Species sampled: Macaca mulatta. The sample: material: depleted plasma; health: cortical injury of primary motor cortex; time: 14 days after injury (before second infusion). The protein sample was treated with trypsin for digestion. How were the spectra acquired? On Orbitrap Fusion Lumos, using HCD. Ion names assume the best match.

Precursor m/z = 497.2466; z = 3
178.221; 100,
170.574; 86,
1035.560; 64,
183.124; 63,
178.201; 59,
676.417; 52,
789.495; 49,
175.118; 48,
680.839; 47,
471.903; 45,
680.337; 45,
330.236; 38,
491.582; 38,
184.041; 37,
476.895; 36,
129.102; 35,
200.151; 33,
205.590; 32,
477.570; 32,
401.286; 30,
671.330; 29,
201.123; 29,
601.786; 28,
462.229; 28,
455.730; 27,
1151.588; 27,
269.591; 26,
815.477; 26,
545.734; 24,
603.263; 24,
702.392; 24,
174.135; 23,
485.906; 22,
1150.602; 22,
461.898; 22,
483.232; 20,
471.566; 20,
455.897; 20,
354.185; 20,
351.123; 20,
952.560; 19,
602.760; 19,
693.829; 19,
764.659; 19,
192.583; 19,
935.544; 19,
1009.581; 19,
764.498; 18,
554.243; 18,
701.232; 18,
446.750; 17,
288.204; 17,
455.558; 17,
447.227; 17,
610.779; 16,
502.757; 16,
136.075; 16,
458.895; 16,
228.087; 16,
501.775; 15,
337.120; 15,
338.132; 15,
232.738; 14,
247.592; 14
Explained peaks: 175.118 y1 +R, 288.204 y2 +L, 401.286 y3 +L, 676.417 y5 +FQ, 789.495 y6 +L, 952.560 y7 +Y, 1009.581 y8 +G, 269.591 b4^2+, 701.232 b5 +Y, 351.123 b5^2+, 935.544 y7-17, 136.075 imm Y
Matches:
1. RRDGYLFQLLR and an iron(III) ion in place of three protons (+52.911 Da), position not fixed by the fragments 90%
Observed mass: 1488.718 Da